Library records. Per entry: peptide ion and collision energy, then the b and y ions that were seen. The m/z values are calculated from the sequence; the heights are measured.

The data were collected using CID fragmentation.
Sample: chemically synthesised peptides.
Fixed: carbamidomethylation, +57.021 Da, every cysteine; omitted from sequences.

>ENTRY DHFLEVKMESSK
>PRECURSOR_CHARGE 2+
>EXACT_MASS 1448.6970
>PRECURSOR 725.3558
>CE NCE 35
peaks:
234.145 = 1 = y2, 253.093 = 22 = b2, 321.177 = 7 = y3, 355.181 = 1 = y6²⁺, 371.182 = 3 = b6²⁺, 400.162 = 28 = b3
435.229 = 1 = b7²⁺, 450.219 = 4 = y4, 469.237 = 1 = y8²⁺, 513.246 = 11 = b4, 565.271 = 2 = b9²⁺, 581.260 = 14 = y5
599.313 = 11 = y10²⁺, 608.787 = 2 = b10²⁺, 642.288 = 19 = b5, 652.303 = 7 = b11²⁺, 667.842 = 100 = y11²⁺, 709.355 = 18 = y6
741.357 = 15 = b6, 808.423 = 22 = y7, 869.452 = 3 = b7, 937.466 = 27 = y8, 1000.492 = 3 = b8, 1050.550 = 41 = y9
1129.535 = 10 = b9, 1197.618 = 40 = y10, 1216.567 = 3 = b10, 1303.599 = 4 = b11, 1334.677 = 1 = y11

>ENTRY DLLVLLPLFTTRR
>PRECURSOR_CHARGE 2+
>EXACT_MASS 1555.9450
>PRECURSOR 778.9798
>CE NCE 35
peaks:
229.118 = 4 = b2, 331.220 = 1 = y2, 342.202 = 15 = b3, 397.238 = 1 = y6²⁺, 432.268 = 1 = y3, 441.271 = 15 = b4
445.764 = 6 = y7²⁺, 533.315 = 1 = y4, 554.355 = 11 = b5, 558.848 = 5 = y9²⁺, 608.382 = 6 = y10²⁺, 664.924 = 3 = y11²⁺
667.439 = 3 = b6, 680.384 = 2 = y5, 721.466 = 100 = y12²⁺, 764.492 = 1 = b7, 793.468 = 1 = y6, 877.576 = 1 = b8
890.521 = 26 = y7, 1003.605 = 8 = y8, 1024.644 = 1 = b9, 1116.689 = 6 = y9, 1125.692 = 1 = b10, 1215.757 = 2 = y10
1328.841 = 1 = y11, 1382.841 = 7 = b12

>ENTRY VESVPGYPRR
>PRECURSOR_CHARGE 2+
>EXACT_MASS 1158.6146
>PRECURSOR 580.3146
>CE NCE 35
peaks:
175.119 = 6 = y1, 229.118 = 15 = b2, 316.150 = 15 = b3, 324.682 = 1 = y5²⁺, 331.220 = 1 = y2, 373.209 = 79 = y6²⁺
415.219 = 2 = b4, 422.743 = 7 = y7²⁺, 428.273 = 13 = y3, 466.259 = 100 = y8²⁺, 493.259 = 1 = b9²⁺, 512.271 = 1 = b5
530.780 = 8 = y9²⁺, 569.293 = 1 = b6, 591.336 = 2 = y4, 648.358 = 7 = y5, 732.356 = 1 = b7, 745.410 = 67 = y6
829.409 = 1 = b8, 844.479 = 1 = y7, 931.511 = 6 = y8, 985.510 = 14 = b9, 1060.553 = 1 = y9

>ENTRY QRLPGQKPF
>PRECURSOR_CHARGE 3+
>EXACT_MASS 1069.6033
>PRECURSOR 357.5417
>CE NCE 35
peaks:
143.087 = 1 = b2²⁺, 166.086 = 6 = y1, 196.121 = 1 = y3²⁺, 199.629 = 1 = b3²⁺, 248.156 = 1 = b4²⁺, 260.150 = 2 = y4²⁺
263.139 = 5 = y2, 276.666 = 7 = b5²⁺, 285.167 = 2 = b2, 288.661 = 1 = y5²⁺, 337.187 = 14 = y6²⁺, 340.696 = 1 = b6²⁺
391.234 = 6 = y3, 393.729 = 3 = y7²⁺, 398.251 = 7 = b3, 404.743 = 1 = b7²⁺, 471.780 = 4 = y8²⁺, 495.304 = 100 = b4
519.293 = 13 = y4, 552.325 = 1 = b5, 576.314 = 6 = y5, 673.367 = 1 = y6, 680.384 = 1 = b6, 786.451 = 1 = y7
808.479 = 1 = b7

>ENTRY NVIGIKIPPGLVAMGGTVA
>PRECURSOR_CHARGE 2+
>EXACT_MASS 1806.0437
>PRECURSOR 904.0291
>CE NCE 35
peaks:
290.171 = 4 = y3, 327.203 = 2 = b3, 384.224 = 5 = b4, 495.311 = 7 = b10²⁺, 497.308 = 8 = b5, 535.254 = 2 = y6
601.387 = 4 = b12²⁺, 606.292 = 6 = y7, 625.403 = 12 = b6, 636.906 = 5 = b13²⁺, 655.879 = 3 = y14²⁺, 702.426 = 26 = b14²⁺
705.360 = 10 = y8, 712.421 = 2 = y15²⁺, 730.937 = 18 = b15²⁺, 738.487 = 93 = b7, 740.931 = 16 = y16²⁺, 759.447 = 10 = b16²⁺
797.473 = 41 = y17²⁺, 809.971 = 37 = b17²⁺, 818.444 = 8 = y9, 835.540 = 4 = b8, 847.008 = 12 = y18²⁺, 859.505 = 100 = b18²⁺
972.518 = 7 = y11, 989.614 = 5 = b10, 1069.571 = 90 = y12, 1102.698 = 20 = b11, 1182.655 = 7 = y13, 1201.767 = 12 = b12
1272.804 = 11 = b13, 1310.750 = 7 = y14, 1403.844 = 10 = b14, 1423.834 = 2 = y15, 1460.866 = 4 = b15, 1480.856 = 5 = y16
1517.887 = 1 = b16, 1618.935 = 1 = b17

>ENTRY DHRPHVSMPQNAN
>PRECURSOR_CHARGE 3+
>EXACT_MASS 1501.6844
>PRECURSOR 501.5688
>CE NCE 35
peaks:
204.098 = 2 = y2, 205.101 = 1 = b3²⁺, 253.093 = 1 = b2, 318.141 = 1 = y3, 322.157 = 1 = b5²⁺, 371.691 = 1 = b6²⁺
409.194 = 1 = b3, 415.207 = 1 = b7²⁺, 446.199 = 2 = y4, 480.727 = 7 = b8²⁺, 529.253 = 1 = b9²⁺, 543.252 = 2 = y5
547.756 = 1 = y10²⁺, 593.283 = 16 = b10²⁺, 625.807 = 2 = y11²⁺, 643.306 = 1 = b5, 650.304 = 19 = b11²⁺, 674.293 = 2 = y6
685.823 = 100 = b12²⁺, 694.336 = 1 = y12²⁺, 742.374 = 1 = b6, 761.325 = 1 = y7, 829.406 = 1 = b7, 860.393 = 1 = y8
960.447 = 1 = b8, 1185.558 = 1 = b10

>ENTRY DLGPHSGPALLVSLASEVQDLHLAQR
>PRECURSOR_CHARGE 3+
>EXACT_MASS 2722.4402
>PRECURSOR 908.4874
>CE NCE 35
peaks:
303.178 = 1 = y2, 304.145 = 5 = b6²⁺, 312.682 = 1 = y5²⁺, 332.656 = 1 = b7²⁺, 369.224 = 3 = y6²⁺, 374.215 = 4 = y3
381.182 = 1 = b8²⁺, 383.193 = 2 = b4, 416.701 = 1 = b9²⁺, 426.738 = 1 = y7²⁺, 473.243 = 11 = b10²⁺, 487.299 = 5 = y4
520.251 = 9 = b5, 529.785 = 26 = b11²⁺, 540.301 = 2 = y9²⁺, 579.319 = 18 = b12²⁺, 607.283 = 17 = b6, 622.835 = 13 = b13²⁺
624.358 = 7 = y5, 664.305 = 10 = b7, 679.377 = 5 = b14²⁺, 683.857 = 2 = y12²⁺, 714.896 = 21 = b15²⁺, 737.442 = 6 = y6
761.358 = 2 = b8, 783.915 = 3 = y14²⁺, 822.933 = 8 = b17²⁺, 833.450 = 100 = y15²⁺, 852.469 = 12 = y7, 872.467 = 14 = b18²⁺
936.497 = 22 = b19²⁺, 945.479 = 38 = b10, 946.534 = 18 = y17²⁺, 980.527 = 5 = y8, 994.010 = 6 = b20²⁺, 1058.563 = 32 = b11
1079.596 = 5 = y9, 1157.631 = 32 = b12, 1171.135 = 1 = y22²⁺, 1208.638 = 2 = y10, 1211.142 = 24 = b24²⁺, 1219.661 = 2 = y23²⁺
1244.663 = 11 = b13, 1248.172 = 1 = y24²⁺, 1295.670 = 4 = y11, 1304.714 = 16 = y25²⁺, 1357.747 = 6 = b14, 1366.707 = 2 = y12
1428.785 = 12 = b15, 1479.791 = 1 = y13, 1515.817 = 3 = b16, 1566.823 = 1 = y14, 1644.859 = 6 = b17, 1743.928 = 5 = b18
1871.986 = 1 = b19, 1987.013 = 1 = b20

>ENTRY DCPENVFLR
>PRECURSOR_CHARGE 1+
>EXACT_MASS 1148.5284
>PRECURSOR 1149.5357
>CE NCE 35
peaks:
373.118 = 1 = b3, 435.271 = 1 = y3, 502.160 = 1 = b4, 534.340 = 1 = y4, 616.203 = 1 = b5, 648.383 = 9 = y5
715.272 = 2 = b6, 777.425 = 1 = y6, 862.340 = 1 = b7, 874.478 = 4 = y7, 975.424 = 1 = b8, 1034.509 = 100 = y8

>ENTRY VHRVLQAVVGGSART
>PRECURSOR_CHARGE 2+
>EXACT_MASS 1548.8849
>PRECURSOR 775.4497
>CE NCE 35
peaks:
237.135 = 4 = b2, 276.167 = 1 = y2, 324.177 = 1 = y7²⁺, 347.204 = 3 = y3, 393.236 = 10 = b3, 402.746 = 4 = b7²⁺
409.230 = 1 = y9²⁺, 434.236 = 3 = y4, 452.280 = 9 = b8²⁺, 473.259 = 3 = y10²⁺, 491.257 = 29 = y5, 492.304 = 12 = b4
530.325 = 5 = b10²⁺, 548.279 = 44 = y6, 558.835 = 4 = b11²⁺, 579.336 = 2 = y12²⁺, 602.352 = 6 = b12²⁺, 605.388 = 18 = b5
637.870 = 17 = b13²⁺, 647.347 = 23 = y7, 657.386 = 32 = y13²⁺, 715.921 = 100 = b14²⁺, 733.447 = 13 = b6, 746.416 = 19 = y8
804.484 = 10 = b7, 817.453 = 24 = y9, 903.552 = 24 = b8, 945.511 = 23 = y10, 1002.621 = 34 = b9, 1058.595 = 28 = y11
1059.642 = 22 = b10, 1116.664 = 7 = b11, 1157.664 = 45 = y12, 1203.696 = 3 = b12, 1274.733 = 8 = b13, 1313.765 = 1 = y13

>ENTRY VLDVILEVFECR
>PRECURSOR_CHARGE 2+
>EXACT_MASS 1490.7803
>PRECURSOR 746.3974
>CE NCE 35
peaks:
213.160 = 1 = b2, 328.187 = 13 = b3, 335.150 = 23 = y2, 420.189 = 1 = y6²⁺, 427.255 = 17 = b4, 464.192 = 45 = y3
476.731 = 1 = y7²⁺, 533.273 = 1 = y8²⁺, 540.339 = 31 = b5, 582.808 = 2 = y9²⁺, 611.261 = 100 = y4, 640.321 = 2 = y10²⁺
653.423 = 29 = b6, 696.863 = 2 = y11²⁺, 710.329 = 39 = y5, 782.466 = 30 = b7, 839.372 = 57 = y6, 881.534 = 57 = b8
952.456 = 66 = y7, 1028.603 = 40 = b9, 1065.540 = 34 = y8, 1157.645 = 20 = b10, 1164.608 = 5 = y9, 1279.635 = 9 = y10
1317.676 = 7 = b11, 1392.719 = 1 = y11

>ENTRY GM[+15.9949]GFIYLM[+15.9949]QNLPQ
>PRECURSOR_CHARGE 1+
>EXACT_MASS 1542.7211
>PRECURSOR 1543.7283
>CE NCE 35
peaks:
599.315 = 1 = y5, 685.301 = 1 = b6, 746.350 = 3 = y6, 798.385 = 3 = b7, 859.434 = 3 = y7, 945.421 = 5 = b8
1022.498 = 2 = y8, 1073.479 = 6 = b9, 1135.582 = 1 = y9, 1187.522 = 12 = b10, 1282.650 = 22 = y10, 1300.606 = 100 = b11
1339.672 = 2 = y11, 1397.659 = 4 = b12, 1486.707 = 1 = y12

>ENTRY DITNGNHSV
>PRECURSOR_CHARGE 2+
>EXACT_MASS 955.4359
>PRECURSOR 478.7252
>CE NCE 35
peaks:
205.118 = 2 = y2, 229.118 = 100 = b2, 257.124 = 2 = y5²⁺, 330.166 = 56 = b3, 342.177 = 4 = y3, 364.670 = 8 = y7²⁺
376.670 = 1 = b7²⁺, 420.186 = 7 = b8²⁺, 444.209 = 5 = b4, 456.220 = 15 = y4, 501.230 = 1 = b5, 513.242 = 11 = y5
615.273 = 4 = b6, 627.284 = 8 = y6, 728.332 = 38 = y7, 752.332 = 1 = b7, 839.364 = 2 = b8, 841.416 = 1 = y8

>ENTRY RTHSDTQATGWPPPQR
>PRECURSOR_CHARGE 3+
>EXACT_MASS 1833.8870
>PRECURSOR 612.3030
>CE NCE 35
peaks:
175.119 = 1 = y1, 198.111 = 1 = b3²⁺, 249.145 = 1 = y4²⁺, 258.156 = 3 = b2, 297.672 = 19 = y5²⁺, 299.141 = 1 = b5²⁺
303.178 = 1 = y2, 390.711 = 3 = y6²⁺, 395.215 = 2 = b3, 400.230 = 4 = y3, 413.694 = 2 = b7²⁺, 419.222 = 1 = y7²⁺
449.212 = 11 = b8²⁺, 482.247 = 7 = b4, 497.283 = 11 = y4, 499.736 = 14 = b9²⁺, 505.264 = 5 = y9²⁺, 528.247 = 20 = b10²⁺
569.294 = 7 = y10²⁺, 594.336 = 100 = y5, 597.274 = 13 = b5, 621.286 = 45 = b11²⁺, 669.813 = 8 = b12²⁺, 677.331 = 2 = y12²⁺
698.322 = 3 = b6, 718.339 = 4 = b13²⁺, 766.866 = 2 = b14²⁺, 780.415 = 7 = y6, 789.376 = 3 = y14²⁺, 826.380 = 4 = b7
830.895 = 3 = b15²⁺, 837.437 = 7 = y7, 897.417 = 4 = b8, 938.484 = 2 = y8, 998.465 = 2 = b9, 1009.521 = 1 = y9
1055.486 = 8 = b10, 1137.580 = 1 = y10, 1238.628 = 1 = y11, 1241.566 = 7 = b11